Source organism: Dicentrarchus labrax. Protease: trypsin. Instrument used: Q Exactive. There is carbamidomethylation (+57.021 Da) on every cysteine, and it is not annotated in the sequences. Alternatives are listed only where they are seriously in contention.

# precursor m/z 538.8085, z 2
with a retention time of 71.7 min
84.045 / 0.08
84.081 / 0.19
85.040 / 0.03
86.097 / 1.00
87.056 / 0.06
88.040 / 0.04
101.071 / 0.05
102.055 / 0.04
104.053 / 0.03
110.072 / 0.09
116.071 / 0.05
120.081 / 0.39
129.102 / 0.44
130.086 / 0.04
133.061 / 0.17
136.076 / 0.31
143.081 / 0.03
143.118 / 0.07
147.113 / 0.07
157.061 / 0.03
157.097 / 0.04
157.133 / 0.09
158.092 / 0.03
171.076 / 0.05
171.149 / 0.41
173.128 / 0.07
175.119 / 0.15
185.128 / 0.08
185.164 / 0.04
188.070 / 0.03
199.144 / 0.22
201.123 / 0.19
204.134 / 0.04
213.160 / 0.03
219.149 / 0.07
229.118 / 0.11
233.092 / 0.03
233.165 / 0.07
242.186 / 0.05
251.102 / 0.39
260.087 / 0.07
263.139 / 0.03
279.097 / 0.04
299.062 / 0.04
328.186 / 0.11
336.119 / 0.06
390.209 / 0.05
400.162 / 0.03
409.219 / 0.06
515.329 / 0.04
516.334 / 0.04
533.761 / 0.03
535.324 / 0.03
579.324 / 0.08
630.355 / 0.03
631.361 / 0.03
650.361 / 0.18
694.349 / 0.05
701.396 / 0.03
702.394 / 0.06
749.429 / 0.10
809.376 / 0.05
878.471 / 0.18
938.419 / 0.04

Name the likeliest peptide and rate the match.
1) VVEVLFSQR (secure, 99%)

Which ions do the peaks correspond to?
175.119: y1; 390.209: y3; 650.361: y5; 749.429: y6; 878.471: y7; 199.144: b2; 328.186: b3; 158.092: y1-17; 171.149: a2; 185.164: internal VL-28; 201.123: internal VE-28; 213.160: internal VL; 229.118: internal VE; 84.045: immonium E-18; 86.097: immonium L/I; 101.071: immonium Q; 102.055: immonium E; 120.081: immonium F
Probable second peptide in the scan: SDGLADVLQR, charge 2, m/z 537.28; its peaks: 260.087: b3; 515.329: y4; 630.355: y5; 701.396: y6